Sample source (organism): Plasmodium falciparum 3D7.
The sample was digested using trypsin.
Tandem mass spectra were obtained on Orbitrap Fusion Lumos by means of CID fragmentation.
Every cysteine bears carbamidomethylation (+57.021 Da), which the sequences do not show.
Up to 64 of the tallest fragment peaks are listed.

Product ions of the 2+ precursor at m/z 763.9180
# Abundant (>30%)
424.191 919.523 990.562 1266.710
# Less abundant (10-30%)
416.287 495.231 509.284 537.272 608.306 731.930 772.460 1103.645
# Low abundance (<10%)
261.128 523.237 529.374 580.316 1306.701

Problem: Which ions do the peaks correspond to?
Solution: 261.13 = b2, 416.29 = y4, 424.19 = b3, 495.23 = internal M[+15.9949]YIA, 529.37 = y5, 537.27 = b4, 580.32 = a5, 608.31 = b5, 772.46 = y7, 919.52 = y8, 990.56 = y9, 1103.65 = y10, 1266.71 = y11

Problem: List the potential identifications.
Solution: LM[+15.9949]YIAFNEIGVLK
Estimated confidence: 99%